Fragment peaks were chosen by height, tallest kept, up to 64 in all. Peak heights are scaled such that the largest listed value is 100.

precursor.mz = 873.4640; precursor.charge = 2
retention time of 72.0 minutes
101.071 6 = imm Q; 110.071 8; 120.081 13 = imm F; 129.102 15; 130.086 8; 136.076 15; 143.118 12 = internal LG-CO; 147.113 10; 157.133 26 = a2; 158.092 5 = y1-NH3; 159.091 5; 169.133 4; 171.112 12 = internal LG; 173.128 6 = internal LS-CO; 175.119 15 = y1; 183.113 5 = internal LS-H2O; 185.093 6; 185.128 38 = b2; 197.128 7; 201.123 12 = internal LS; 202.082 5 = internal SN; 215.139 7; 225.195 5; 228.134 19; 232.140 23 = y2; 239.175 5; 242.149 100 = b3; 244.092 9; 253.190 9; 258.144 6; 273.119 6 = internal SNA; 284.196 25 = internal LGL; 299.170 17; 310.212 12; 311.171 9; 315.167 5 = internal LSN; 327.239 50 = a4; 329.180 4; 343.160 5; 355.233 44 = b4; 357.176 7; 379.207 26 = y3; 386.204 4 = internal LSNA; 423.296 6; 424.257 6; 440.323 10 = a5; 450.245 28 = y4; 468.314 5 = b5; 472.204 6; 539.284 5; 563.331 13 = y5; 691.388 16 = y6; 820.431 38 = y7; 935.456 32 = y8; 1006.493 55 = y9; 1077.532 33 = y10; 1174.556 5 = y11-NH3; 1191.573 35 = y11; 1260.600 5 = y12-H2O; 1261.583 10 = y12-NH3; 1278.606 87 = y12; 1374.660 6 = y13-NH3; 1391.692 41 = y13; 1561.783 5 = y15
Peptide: ALGLLSNAADEQLAFGR (prob. 99%)
Modified residues: none
Monoisotopic mass: 1744.9108 Da
Error: +1.5 ppm
Intensity explained: 80%
Cleavages seen: 15 of 16
Source protein: DNA replication licensing factor Mcm3 (Mcm3, Q9XYU1)
Taxon: Drosophila melanogaster
Precursor neutral mass: 1744.913 Da
Residues the ladder does not order: A1-L2

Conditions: Derived from Drosophila melanogaster. Cleaved with trypsin. MS instrument: Q Exactive | fragmentation: HCD.